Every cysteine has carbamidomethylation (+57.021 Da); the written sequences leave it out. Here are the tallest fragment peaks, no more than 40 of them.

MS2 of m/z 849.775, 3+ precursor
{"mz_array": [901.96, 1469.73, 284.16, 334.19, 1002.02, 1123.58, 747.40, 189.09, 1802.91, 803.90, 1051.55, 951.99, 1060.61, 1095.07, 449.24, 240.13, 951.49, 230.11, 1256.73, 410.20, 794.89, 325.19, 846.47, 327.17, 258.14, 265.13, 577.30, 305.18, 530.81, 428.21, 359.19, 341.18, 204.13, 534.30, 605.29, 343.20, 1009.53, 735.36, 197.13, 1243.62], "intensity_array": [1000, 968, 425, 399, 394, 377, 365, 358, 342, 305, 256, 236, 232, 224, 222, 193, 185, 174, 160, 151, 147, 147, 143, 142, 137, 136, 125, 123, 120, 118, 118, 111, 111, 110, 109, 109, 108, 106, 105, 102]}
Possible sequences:
* STLGSVTVPVHPEAYYVGLQGSTGK (prob. 0.99)
Formula: C114H179N29O37
Intensity explained: 83%
From protein: Alpha-2-macroglobulin (MXAN_2417, Q1D9N6)
Location: 849-873
Taxon: Myxococcus xanthus
Observed mass: 2546.303 Da
Residues whose order the peaks leave open: S1-T2, P9-V10, P12-E13, A14-Y15, G18-L19, G21-S22, G24-K25
Annotated peaks:
y17²⁺	901.96
y14	1469.73
b3-H2O	284.16
PVH internal	334.19
y19²⁺	1002.02
y22²⁺	1123.58
y8	747.40
b2	189.09
y17	1802.91
y15²⁺	803.90
y20²⁺	1051.55
y18²⁺ isotope	951.99
y21²⁺	1095.07
y5	449.24
LGS-H2O internal	240.13
y18²⁺	951.49
y15-H2O²⁺	794.89
y9	846.47
LGS internal	258.14
y6	577.30
y3	305.18
b5-H2O	428.21
b4	359.19
b4-H2O	341.18
y2	204.13
y10	1009.53
y14²⁺	735.36
VP internal	197.13
y12	1243.62

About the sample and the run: The sample material stems from Myxococcus xanthus DK 1622. Proteolysis: trypsin. Run on Q Exactive.